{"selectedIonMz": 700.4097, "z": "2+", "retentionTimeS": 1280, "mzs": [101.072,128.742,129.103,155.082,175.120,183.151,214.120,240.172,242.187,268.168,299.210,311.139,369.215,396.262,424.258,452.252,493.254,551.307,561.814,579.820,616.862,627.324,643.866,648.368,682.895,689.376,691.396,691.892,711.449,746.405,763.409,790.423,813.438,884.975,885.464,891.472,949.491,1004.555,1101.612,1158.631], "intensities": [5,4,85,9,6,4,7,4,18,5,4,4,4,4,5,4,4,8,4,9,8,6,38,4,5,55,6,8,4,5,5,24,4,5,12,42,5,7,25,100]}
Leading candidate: LKGPITTPVGGGFR (0.99)
Modifications: none; Chemical formula: C64H106N18O17; Share of listed intensity explained: 68%; Bond coverage: 9 of 13; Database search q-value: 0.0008; Protein: Isocitrate dehydrogenase (NAD(+)) (GFC01_06970, A0A6N7IPR2); Protein positions: 66-79; Neutral mass: 1398.805 Da; Residues the ladder does not order: P8-V9, G10-F13
Fragment ions:
y1 175.120
y5 493.254
y7 689.376
y8 790.423
y9 891.472
y10 1004.555
y11 1101.612
y11^2 551.307
y12 1158.631
y12^2 579.820
y13^2 643.866
b2 242.187
b3 299.210
b4 396.262
b7 711.449
prec-NH3^2 691.892
int(GP) 155.082
int(VGG) 214.120
int(GPI) 268.168
int(GPIT) 369.215

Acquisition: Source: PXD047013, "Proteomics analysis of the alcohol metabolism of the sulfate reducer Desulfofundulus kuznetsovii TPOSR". The sample was sourced from Desulfofundulus sp. TPOSR. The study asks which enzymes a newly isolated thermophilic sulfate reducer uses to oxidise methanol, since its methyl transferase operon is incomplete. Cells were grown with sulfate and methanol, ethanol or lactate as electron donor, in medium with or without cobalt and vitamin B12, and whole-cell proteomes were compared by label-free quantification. Conditions of this sample: strain: TPOSR (DSM 110707); genome: GCF_011393055.1; material: cells; treatment: lactate (20 mM) as electron donor; time: mid-exponential phase. enzyme=trypsin. Run on Orbitrap Exploris 480, fragmented with HCD.